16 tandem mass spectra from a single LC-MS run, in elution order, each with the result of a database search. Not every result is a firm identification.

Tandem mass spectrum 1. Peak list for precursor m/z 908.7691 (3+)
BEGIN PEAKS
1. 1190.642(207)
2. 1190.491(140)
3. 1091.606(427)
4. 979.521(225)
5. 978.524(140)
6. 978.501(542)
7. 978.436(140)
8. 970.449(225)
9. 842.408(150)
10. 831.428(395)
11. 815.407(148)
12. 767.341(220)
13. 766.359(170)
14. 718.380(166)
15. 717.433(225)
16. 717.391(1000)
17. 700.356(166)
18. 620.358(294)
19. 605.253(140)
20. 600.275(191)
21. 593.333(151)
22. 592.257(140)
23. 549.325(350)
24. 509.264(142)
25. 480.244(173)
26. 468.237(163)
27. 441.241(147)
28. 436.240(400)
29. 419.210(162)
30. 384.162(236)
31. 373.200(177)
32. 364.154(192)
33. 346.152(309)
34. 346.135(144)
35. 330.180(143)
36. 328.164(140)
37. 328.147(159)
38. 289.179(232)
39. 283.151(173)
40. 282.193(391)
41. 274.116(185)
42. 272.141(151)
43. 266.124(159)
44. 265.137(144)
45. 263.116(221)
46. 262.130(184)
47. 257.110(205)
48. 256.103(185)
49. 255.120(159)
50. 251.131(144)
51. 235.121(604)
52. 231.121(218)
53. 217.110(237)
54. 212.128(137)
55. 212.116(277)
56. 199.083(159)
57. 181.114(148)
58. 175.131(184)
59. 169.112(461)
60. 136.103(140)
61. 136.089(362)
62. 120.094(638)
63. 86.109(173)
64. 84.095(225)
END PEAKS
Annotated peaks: 436.240 (y3 +FNR), 549.325 (y4 +I), 620.358 (y5 +A), 717.391 (y6 +P), 831.428 (y7 +N), 978.524 (y8 +F), 1091.606 (y9 +L), 1190.642 (y10 +V), 766.359 (b7), 970.449 (b9 +FG), 1190.491 (b11 +YG), 272.141 (y2-NH3), 419.210 (y3-NH3), 700.356 (y6-NH3)
Putative peptide: KGSQSFMFGYGAGTDVLFNPAIFNR (highly likely, 90%)
Matched intensity: 28%
Order not fixed by the main ion series: K1-M7, F8-G9, Y10-G11, A12-D15, F23-R25

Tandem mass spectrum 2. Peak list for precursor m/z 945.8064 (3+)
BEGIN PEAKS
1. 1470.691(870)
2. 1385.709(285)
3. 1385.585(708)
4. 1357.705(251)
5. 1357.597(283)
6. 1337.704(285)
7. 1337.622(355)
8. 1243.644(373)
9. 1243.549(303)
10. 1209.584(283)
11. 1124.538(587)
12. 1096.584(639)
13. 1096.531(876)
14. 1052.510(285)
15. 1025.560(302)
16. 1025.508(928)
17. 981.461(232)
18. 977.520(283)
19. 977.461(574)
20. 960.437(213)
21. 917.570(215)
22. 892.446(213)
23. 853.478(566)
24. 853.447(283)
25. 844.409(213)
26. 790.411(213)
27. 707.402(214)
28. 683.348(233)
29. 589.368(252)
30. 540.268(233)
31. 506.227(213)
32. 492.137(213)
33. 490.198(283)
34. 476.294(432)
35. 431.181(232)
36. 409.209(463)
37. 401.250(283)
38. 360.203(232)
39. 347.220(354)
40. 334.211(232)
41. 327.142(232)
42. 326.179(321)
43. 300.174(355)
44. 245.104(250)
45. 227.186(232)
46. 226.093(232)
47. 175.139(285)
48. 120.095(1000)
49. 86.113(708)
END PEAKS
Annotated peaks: 476.294 (y4), 589.368 (y5 +I), 853.478 (y7 +TY), 1025.508 (y9 +GD), 1096.584 (y10 +A), 1337.704 (y12 +QL), 977.461 (b10), 1124.538 (b11 +F), 1385.709 (b14 +FGG), 540.268 (y10-NH3^2), 960.437 (b10-NH3)
Putative peptide: SFGSRSLNAGFFGGIQLAGDTYISTLR (highly likely, 90%)
Matched intensity: 28%
Order not fixed by the main ion series: S1-G10, F12-G14, Q16-L17, G19-D20, T21-Y22, S24-R27

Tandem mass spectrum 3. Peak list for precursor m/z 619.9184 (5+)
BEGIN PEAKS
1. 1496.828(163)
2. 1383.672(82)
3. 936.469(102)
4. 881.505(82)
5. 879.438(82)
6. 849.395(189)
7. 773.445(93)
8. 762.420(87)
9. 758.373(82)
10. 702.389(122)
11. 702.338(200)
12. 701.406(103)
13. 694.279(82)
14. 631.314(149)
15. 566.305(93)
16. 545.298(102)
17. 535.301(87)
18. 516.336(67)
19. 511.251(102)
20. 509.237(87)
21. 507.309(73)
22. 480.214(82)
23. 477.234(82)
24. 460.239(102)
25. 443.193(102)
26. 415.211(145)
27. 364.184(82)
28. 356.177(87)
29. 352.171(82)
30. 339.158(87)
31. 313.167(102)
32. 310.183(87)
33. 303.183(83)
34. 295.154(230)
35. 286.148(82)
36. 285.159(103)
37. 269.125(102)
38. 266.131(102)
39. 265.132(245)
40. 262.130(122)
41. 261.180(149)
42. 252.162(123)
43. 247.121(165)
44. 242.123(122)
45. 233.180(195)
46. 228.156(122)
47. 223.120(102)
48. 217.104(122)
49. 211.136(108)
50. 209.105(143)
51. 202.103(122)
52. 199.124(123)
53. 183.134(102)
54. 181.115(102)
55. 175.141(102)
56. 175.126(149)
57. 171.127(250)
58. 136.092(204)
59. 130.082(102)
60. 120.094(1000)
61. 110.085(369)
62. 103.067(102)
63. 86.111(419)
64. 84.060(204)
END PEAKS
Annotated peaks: 631.314 (y5), 702.338 (y6 +A), 849.395 (y7 +F), 1383.672 (y12), 1496.828 (y13 +L), 879.438 (y15^2 +FN), 295.154 (y2-NH3)
Putative peptide: EYPTPTNFQFLFNLGLRAHFASTMHR (about even, 60%)

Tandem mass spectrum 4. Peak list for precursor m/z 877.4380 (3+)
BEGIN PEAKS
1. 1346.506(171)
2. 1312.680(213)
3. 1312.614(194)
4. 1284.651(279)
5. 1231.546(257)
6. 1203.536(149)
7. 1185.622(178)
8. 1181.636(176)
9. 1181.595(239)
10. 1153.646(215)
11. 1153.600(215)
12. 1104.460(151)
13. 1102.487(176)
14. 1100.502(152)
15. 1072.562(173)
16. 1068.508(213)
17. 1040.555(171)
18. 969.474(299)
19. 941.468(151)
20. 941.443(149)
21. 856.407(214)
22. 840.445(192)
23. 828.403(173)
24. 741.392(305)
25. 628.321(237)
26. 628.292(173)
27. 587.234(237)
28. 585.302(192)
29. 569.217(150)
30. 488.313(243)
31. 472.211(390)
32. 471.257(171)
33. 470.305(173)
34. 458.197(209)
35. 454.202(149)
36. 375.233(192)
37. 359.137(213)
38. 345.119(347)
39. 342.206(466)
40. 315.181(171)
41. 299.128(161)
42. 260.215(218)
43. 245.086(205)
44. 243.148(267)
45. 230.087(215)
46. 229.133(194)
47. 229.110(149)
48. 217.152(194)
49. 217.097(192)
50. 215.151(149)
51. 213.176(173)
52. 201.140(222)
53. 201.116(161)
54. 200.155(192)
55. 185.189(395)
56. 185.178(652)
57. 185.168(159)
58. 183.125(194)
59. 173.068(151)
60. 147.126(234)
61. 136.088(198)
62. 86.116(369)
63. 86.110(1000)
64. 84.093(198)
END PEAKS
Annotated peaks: 375.233 (y3 +DIK), 488.313 (y4 +L), 1072.562 (y10), 840.445 (b7), 1068.508 (b9 +PM), 1181.636 (b10 +L), 1312.680 (b11 +M), 470.305 (y4-H2O), 471.257 (y8-NH3^2), 585.302 (y11-H2O^2), 828.403 (b15-NH3^2), 185.168 (a2), 1040.555 (a9), 1153.646 (a10)
Putative peptide: VIDENIRPMLMMDGGDLEILDIK (highly likely, 90%)
Matched intensity: 18%
Order not fixed by the main ion series: V1-R7, P8-M9, M12-D13, G14-I19, D21-K23

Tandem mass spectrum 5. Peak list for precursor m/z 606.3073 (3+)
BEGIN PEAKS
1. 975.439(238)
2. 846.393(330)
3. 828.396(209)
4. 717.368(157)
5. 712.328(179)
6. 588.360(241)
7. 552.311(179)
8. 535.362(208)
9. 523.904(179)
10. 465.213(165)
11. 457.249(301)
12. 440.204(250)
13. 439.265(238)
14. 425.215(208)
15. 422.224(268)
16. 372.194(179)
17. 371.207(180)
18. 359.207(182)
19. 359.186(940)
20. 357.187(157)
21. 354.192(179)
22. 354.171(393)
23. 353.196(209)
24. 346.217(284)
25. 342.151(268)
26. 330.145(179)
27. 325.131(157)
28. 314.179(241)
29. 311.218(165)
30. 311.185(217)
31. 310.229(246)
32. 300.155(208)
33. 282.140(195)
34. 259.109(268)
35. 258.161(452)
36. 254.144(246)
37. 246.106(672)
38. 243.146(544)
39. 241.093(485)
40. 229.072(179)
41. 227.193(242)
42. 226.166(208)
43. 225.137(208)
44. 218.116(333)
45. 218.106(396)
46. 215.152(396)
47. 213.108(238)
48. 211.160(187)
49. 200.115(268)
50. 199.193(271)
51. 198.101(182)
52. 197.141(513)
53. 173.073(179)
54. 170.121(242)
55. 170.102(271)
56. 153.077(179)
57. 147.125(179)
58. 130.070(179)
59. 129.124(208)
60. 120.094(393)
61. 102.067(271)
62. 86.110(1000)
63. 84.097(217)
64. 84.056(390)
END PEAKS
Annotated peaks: 346.217 (y3 +AQK), 717.368 (y6 +ELE), 846.393 (y7 +E), 975.439 (y8 +E), 359.186 (b3 +NMI), 457.249 (y4-H2O), 828.396 (y7-H2O), 229.072 (b2-NH3), 342.151 (b3-NH3), 712.328 (b6-NH3)
Putative peptide: NMILEQLEEELEAQK (highly likely, 90%)
Matched intensity: 17%
Order not fixed by the main ion series: N1-I3, L4-L7, E10-E12, A13-K15

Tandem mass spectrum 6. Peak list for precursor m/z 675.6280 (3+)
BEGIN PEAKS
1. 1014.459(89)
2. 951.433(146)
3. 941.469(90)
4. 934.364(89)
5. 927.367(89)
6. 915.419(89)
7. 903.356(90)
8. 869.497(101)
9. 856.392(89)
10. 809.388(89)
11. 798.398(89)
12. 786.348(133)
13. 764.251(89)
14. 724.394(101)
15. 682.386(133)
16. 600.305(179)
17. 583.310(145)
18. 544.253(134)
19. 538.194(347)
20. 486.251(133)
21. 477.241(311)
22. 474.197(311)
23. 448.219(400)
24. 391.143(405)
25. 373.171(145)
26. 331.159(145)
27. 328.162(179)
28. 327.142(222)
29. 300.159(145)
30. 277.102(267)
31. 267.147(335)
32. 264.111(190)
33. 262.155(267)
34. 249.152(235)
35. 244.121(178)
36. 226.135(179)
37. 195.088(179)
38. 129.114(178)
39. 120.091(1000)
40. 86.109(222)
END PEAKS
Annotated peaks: 448.219 (y4), 951.433 (y8), 391.143 (b3 +M[Oxidation]EN), 538.194 (b4 +F), 927.367 (b7 +FNQ), 244.121 (y2-H2O), 373.171 (y3-H2O), 544.253 (y5-NH3), 786.348 (y7-H2O), 809.388 (y13-NH3^2), 474.197 (b4-CH4SO), 300.159 (internal-IGE)
Putative peptide: M[Oxidation]ENFFNQFFENIGEDK (highly likely, 90%)
Matched intensity: 32%
Order not fixed by the main ion series: M1-N3, F5-Q7, F9-I12, G13-K16

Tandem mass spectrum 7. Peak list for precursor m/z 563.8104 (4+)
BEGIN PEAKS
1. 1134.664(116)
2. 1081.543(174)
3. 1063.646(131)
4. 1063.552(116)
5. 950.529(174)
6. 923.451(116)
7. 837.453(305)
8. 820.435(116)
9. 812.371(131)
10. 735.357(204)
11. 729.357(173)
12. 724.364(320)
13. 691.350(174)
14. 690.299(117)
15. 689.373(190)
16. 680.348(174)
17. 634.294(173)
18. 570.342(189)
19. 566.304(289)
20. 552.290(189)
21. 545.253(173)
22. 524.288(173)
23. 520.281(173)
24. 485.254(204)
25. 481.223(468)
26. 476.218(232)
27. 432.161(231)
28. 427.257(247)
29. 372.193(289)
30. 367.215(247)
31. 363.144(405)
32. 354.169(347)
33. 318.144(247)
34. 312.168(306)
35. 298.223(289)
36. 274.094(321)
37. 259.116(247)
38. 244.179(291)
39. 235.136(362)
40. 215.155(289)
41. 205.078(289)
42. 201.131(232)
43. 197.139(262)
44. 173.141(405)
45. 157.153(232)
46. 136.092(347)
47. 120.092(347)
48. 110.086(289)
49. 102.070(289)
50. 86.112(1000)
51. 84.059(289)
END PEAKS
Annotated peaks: 724.364 (y6), 837.453 (y7 +L), 950.529 (y8 +I), 1063.646 (y9 +L), 1134.664 (y10 +A), 363.144 (b4), 476.218 (b5 +L), 634.294 (b7 +AS), 354.169 (y6-NH3^2), 820.435 (y7-NH3), 274.094 (b3-H2O), 729.357 (b8-H2O), 427.257 (internal-EIAL), 481.223 (internal-NQTH), 485.254 (internal-LEEI)
Putative peptide: M[Oxidation]GSALASLEEIALILNQTHPK (highly likely, 90%)
Matched intensity: 29%
Order not fixed by the main ion series: M1-A4, A6-S7, L8-I11, N16-K21

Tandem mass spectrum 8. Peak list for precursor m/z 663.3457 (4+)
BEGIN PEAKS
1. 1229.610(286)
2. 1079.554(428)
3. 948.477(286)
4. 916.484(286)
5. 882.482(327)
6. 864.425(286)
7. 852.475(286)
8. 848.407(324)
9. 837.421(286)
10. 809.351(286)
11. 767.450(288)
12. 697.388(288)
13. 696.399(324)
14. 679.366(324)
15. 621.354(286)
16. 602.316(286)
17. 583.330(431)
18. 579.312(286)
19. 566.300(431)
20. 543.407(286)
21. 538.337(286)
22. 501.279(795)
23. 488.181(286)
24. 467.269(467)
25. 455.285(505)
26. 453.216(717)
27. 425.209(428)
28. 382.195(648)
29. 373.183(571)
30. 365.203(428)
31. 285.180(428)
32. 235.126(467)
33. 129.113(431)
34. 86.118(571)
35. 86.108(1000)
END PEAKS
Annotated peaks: 501.279 (y4), 602.316 (y5 +T), 852.475 (y7 +HL), 1079.554 (y10 +IGG), 583.330 (b7), 696.399 (b8 +I), 767.450 (b9 +A), 882.482 (b10 +D), 697.388 (y6-H2O), 948.477 (y9-H2O), 453.216 (b6-NH3), 566.300 (b7-NH3), 679.366 (b8-NH3), 864.425 (b10-H2O), 365.203 (internal-IGGH), 373.183 (internal-LGSD)
Putative peptide: AGGLGNLIADMLGSDSVIGGHLTPEQK (highly likely, 85%)
Matched intensity: 45%
Order not fixed by the main ion series: A1-L7, M11-V17, I18-G20, H21-L22, P24-K27

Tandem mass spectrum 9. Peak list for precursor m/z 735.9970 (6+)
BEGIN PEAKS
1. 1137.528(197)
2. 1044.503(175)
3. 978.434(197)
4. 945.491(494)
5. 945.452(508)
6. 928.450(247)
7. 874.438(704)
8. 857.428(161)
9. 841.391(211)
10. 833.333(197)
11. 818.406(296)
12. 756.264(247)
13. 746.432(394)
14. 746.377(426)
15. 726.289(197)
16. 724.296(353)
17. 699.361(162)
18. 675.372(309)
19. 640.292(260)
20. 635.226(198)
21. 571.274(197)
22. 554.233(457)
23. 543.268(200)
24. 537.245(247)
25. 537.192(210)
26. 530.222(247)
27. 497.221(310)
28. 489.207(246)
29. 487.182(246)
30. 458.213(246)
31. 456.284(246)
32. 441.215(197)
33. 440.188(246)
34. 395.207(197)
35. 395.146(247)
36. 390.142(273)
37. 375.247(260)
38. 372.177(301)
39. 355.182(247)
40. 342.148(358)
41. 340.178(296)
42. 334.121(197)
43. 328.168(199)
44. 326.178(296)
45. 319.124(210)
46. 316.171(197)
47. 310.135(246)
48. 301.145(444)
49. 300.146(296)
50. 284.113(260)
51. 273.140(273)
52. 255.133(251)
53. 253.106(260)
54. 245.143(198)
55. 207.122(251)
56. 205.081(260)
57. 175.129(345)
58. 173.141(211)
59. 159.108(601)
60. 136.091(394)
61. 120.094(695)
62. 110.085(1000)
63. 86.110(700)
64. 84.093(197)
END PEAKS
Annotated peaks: 375.247 (y3 +ISR), 675.372 (y5 +YH), 746.377 (y6 +A), 874.438 (y7 +Q), 945.491 (y8 +A), 635.226 (b6), 857.428 (y7-NH3), 928.450 (y8-NH3), 571.274 (y10-NH3^2)
Putative peptide: MGNANM[Oxidation]IDSMIHDGLWDAFNDYHMGITADNVAQAYHISR (less likely, 30%); alternatively M[Oxidation]GNANMIDSMIHDGLWDAFNDYHMGITADNVAQAYHISR (less likely, 20%)

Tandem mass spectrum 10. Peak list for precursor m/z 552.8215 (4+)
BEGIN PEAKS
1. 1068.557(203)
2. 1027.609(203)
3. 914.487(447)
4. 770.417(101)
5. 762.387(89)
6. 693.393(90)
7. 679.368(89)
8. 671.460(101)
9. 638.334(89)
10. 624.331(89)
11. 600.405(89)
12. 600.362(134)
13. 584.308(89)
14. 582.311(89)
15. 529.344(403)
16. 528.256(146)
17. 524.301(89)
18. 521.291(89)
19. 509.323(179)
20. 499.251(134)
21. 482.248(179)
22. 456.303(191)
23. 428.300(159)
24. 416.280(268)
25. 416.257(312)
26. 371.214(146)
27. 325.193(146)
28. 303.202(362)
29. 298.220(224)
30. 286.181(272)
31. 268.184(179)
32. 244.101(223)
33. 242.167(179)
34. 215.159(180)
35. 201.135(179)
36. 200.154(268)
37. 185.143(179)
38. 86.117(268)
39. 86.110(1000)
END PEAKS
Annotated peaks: 416.257 (y4), 529.344 (y5 +L), 600.362 (y6 +A), 914.487 (y9 +NEA), 1027.609 (y10 +I), 286.181 (b3 +LTA), 770.417 (b9), 1068.557 (b12 +LAN), 325.193 (b4-H2O), 509.323 (b6-H2O)
Putative peptide: LTAGLAGADLANIINEAALLAGR (highly likely, 90%)
Matched intensity: 31%
Order not fixed by the main ion series: L1-A3, G4-D9, L10-N12, N15-A17, L20-R23

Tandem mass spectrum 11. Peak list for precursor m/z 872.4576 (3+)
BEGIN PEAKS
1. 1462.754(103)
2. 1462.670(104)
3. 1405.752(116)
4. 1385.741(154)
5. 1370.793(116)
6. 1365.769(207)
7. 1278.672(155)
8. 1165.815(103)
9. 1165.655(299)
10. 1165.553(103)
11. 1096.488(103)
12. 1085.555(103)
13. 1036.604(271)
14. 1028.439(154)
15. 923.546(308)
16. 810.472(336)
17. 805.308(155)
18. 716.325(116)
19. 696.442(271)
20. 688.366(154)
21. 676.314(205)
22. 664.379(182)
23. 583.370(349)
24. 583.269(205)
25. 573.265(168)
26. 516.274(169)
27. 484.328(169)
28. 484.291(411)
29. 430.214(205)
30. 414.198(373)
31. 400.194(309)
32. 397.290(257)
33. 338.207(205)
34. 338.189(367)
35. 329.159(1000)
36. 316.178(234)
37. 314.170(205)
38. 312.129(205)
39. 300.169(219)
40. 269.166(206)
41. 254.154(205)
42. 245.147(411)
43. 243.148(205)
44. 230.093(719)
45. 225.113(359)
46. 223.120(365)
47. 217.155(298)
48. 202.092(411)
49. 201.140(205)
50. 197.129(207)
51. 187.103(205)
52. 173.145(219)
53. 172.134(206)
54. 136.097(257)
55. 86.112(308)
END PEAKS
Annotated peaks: 484.291 (y4), 583.370 (y5 +V), 696.442 (y6 +L), 810.472 (y7 +N), 923.546 (y8 +L), 1036.604 (y9 +L), 1165.655 (y10 +E), 1365.769 (y12 +SL), 400.194 (b4), 312.129 (b3-NH3)
Putative peptide: NDVALMISYGGESLELLNLVSHLK (highly likely, 90%)
Matched intensity: 22%
Order not fixed by the main ion series: N1-A4, L5-E12, S13-L14, S21-K24

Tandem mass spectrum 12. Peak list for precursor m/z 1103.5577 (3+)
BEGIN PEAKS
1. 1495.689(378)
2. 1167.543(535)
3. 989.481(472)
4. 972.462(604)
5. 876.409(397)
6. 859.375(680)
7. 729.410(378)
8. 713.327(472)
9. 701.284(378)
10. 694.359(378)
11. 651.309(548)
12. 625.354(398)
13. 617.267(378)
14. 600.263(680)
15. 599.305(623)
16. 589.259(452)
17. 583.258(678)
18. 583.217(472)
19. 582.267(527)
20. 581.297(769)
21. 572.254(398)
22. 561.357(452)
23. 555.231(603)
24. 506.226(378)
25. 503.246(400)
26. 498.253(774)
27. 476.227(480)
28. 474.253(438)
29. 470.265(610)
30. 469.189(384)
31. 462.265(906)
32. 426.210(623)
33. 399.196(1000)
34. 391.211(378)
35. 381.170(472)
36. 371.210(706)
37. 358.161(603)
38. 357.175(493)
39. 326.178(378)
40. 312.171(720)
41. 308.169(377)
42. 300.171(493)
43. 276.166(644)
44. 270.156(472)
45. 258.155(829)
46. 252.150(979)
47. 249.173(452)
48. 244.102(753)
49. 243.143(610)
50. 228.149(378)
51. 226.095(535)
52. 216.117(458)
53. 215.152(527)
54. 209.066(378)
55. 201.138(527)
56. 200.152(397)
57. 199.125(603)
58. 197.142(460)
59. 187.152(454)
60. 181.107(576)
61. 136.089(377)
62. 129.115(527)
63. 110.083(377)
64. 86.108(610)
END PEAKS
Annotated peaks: 276.166 (y2 +EK), 462.265 (y4 +SV), 1167.543 (y10), 243.143 (b2 +IE), 357.175 (b3 +N), 600.263 (b5 +EN), 713.327 (b6 +L), 876.409 (b7 +Y), 989.481 (b8 +L), 469.189 (b4-NH3), 582.267 (b5-H2O), 583.217 (b5-NH3), 859.375 (b7-NH3), 972.462 (b8-NH3), 498.253 (internal-PTAEV), 506.226 (internal-LYND), 599.305 (internal-PTAEVT)
Putative peptide: IENENLYLIPTAEVTLTNLYNDTIVSVEK (highly likely, 90%)
Matched intensity: 28%
Order not fixed by the main ion series: I1-E2, E4-N5, I9-L19, Y20-V25, S26-V27, E28-K29

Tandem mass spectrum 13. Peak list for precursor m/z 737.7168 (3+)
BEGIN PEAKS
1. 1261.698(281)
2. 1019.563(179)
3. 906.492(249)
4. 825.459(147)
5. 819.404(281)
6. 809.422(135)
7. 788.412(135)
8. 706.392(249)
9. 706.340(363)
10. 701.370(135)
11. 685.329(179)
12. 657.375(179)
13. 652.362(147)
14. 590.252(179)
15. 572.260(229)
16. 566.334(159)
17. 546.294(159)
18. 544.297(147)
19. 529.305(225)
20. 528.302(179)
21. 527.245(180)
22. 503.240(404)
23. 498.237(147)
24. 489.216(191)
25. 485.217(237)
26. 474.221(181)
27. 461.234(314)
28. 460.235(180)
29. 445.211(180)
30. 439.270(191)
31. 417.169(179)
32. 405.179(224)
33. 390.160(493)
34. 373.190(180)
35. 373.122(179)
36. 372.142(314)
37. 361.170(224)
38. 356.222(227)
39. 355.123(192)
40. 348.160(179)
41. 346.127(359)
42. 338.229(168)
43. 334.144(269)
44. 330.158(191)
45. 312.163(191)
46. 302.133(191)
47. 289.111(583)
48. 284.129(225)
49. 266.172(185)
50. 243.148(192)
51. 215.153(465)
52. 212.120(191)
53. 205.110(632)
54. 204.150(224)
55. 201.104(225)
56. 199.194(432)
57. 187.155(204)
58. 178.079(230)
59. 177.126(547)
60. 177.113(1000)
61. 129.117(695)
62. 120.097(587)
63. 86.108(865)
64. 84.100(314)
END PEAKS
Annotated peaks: 906.492 (y8), 1019.563 (y9 +L), 1261.698 (y11 +EL), 334.144 (b3 +GFE), 405.179 (b4 +A), 529.305 (y5-NH3)
Putative peptide: GFEAMSTLIELLSLC[Carbamidomethyl]QTLKG (highly likely, 90%)
Matched intensity: 8%
Order not fixed by the main ion series: G1-E3, M5-I9, E10-L11, S13-G20

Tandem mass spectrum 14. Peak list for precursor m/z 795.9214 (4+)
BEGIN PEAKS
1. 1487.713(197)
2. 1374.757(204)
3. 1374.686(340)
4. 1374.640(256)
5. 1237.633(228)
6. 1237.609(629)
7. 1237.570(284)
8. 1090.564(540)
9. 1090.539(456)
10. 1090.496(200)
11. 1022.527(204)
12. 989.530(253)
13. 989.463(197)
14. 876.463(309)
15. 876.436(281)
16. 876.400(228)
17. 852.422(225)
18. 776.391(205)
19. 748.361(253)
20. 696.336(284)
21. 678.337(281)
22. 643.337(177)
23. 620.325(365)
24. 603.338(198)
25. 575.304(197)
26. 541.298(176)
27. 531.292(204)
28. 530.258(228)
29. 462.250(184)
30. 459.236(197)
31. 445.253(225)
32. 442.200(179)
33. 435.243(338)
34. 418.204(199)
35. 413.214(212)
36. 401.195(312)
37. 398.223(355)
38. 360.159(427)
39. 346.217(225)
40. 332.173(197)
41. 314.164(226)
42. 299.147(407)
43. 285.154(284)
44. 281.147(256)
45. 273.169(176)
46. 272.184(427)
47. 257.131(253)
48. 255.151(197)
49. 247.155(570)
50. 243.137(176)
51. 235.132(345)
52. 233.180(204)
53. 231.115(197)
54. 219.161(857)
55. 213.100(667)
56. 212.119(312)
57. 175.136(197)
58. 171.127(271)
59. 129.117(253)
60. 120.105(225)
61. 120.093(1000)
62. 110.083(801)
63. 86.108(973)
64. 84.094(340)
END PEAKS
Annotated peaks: 435.243 (y3 +YPR), 620.325 (y5 +NA), 748.361 (y6 +Q), 876.436 (y8 +GA), 989.530 (y9 +L), 1090.564 (y10 +T), 1237.633 (y11 +F), 1374.686 (y12 +H), 346.217 (b3 +VFV), 852.422 (b7), 1022.527 (b9 +LG), 255.151 (y2-NH3), 418.204 (y3-NH3), 129.117 (imm. R)
Putative peptide: VFVFPDFLGLLPNSFLHFTLGAQNAYPR (highly likely, 90%)
Matched intensity: 19%
Order not fixed by the main ion series: V1-V3, F4-F7, L8-G9, L10-L16, G21-A22, N24-A25, Y26-R28

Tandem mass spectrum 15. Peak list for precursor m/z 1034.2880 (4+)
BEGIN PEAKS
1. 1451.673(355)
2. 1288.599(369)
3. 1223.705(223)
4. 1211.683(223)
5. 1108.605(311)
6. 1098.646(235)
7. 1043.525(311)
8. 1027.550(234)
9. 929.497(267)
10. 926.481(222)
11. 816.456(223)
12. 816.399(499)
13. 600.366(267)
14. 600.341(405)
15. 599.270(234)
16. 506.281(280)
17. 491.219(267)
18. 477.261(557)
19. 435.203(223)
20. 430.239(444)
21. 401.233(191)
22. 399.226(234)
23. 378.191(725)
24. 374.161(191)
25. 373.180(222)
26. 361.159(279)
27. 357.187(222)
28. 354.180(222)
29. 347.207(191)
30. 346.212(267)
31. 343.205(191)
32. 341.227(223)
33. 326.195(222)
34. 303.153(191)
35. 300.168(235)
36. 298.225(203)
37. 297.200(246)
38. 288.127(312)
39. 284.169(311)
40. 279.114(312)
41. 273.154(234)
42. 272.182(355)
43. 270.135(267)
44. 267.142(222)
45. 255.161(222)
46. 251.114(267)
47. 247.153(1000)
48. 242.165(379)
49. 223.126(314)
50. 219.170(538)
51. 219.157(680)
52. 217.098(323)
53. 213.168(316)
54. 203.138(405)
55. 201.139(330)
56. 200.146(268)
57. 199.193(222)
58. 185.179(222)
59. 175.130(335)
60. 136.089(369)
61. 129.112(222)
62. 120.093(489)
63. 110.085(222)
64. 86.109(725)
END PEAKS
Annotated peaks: 272.182 (y2 +PR), 343.205 (y3 +A), 430.239 (y4 +S), 600.341 (y6 +AV), 816.399 (y8 +SE), 929.497 (y9 +I), 1043.525 (y10 +N), 1288.599 (y12 +NM), 1451.673 (y13 +Y), 247.153 (b2 +VF), 378.191 (b3 +M), 477.261 (b4 +V), 326.195 (y3-NH3), 219.157 (a2), 129.112 (imm. R)
Putative peptide: VFMVVGSPGGSRIITTVLQVISNVIDYNMNISEAVSAPR (highly likely, 90%)
Matched intensity: 33%
Order not fixed by the main ion series: V1-F2, V5-D26, N28-M29, S32-E33, A34-V35, P38-R39

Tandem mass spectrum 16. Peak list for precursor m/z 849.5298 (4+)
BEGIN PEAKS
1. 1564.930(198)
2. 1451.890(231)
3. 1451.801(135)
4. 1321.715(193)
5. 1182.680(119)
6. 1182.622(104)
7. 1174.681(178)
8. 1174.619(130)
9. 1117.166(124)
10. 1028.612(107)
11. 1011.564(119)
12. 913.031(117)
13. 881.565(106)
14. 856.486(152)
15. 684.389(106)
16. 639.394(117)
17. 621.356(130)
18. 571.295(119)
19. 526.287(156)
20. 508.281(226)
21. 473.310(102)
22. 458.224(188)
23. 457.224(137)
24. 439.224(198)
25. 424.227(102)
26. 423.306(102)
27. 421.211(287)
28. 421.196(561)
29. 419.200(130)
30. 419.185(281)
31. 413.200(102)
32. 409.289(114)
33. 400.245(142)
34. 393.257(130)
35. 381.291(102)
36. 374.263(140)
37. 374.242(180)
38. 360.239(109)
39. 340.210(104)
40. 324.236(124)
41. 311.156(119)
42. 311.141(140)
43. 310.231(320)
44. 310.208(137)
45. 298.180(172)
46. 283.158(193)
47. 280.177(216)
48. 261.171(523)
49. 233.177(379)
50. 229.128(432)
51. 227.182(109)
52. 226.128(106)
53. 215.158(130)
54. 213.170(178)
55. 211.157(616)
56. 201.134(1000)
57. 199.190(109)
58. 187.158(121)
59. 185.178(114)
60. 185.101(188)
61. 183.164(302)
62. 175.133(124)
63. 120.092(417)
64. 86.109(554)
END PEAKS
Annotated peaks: 400.245 (y3 +PQR), 881.565 (y7), 1028.612 (y8 +F), 1451.890 (y11 +IFY), 1564.930 (y12 +L), 1174.681 (y9-NH3), 1321.715 (y10-NH3)
Putative peptide: GQIKDILTTLLPLVVLLLIFYFLIVRPQR (about even, 60%)

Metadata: Conditions of this sample: organism: Helicobacter pylori. The protease here was trypsin.